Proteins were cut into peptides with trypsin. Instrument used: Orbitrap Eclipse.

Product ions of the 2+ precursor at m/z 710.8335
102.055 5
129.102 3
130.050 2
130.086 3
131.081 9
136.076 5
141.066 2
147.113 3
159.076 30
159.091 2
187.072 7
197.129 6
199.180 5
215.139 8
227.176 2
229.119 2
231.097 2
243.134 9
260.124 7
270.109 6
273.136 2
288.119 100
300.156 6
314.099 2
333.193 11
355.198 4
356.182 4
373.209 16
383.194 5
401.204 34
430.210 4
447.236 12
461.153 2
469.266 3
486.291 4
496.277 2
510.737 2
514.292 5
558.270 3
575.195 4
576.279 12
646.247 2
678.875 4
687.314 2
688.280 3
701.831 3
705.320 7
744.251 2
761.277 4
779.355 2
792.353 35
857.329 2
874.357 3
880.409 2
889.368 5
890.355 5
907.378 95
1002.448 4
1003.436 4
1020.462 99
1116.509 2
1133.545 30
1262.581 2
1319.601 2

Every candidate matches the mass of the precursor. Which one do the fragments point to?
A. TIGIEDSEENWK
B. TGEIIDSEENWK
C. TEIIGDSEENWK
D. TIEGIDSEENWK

TGEIIDSEENWK, listed as B. b and y ions matched in the spectrum: 10 for A, 16 for B, 10 for C and 13 for D.

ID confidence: 99%
Explained peaks: 147.113 = y1, 333.193 = y2, 447.236 = y3, 576.279 = y4, 705.320 = y5, 792.353 = y6, 907.378 = y7, 1020.462 = y8, 510.737 = y8²⁺, 1133.545 = y9, 1262.581 = y10, 1319.601 = y11, 159.076 = b2, 288.119 = b3, 401.204 = b4, 514.292 = b5, 129.102 = y1-H2O, 130.086 = y1-NH3, 430.210 = y3-NH3, 558.270 = y4-H2O, 687.314 = y5-H2O, 889.368 = y7-H2O, 890.355 = y7-NH3, 1002.448 = y8-H2O, 1003.436 = y8-NH3, 141.066 = b2-H2O, 270.109 = b3-H2O, 383.194 = b4-H2O, 496.277 = b5-H2O, 131.081 = a2, 260.124 = a3, 373.209 = a4, 486.291 = a5, 701.831 = p-H2O²⁺, 187.072 = internal GE, 199.180 = internal II-CO, 215.139 = internal EI-CO, 227.176 = internal II, 229.119 = internal ID, 243.134 = internal EI, 300.156 = internal GEI, 461.153 = internal DSEE, 102.055 = immonium E, 159.091 = immonium W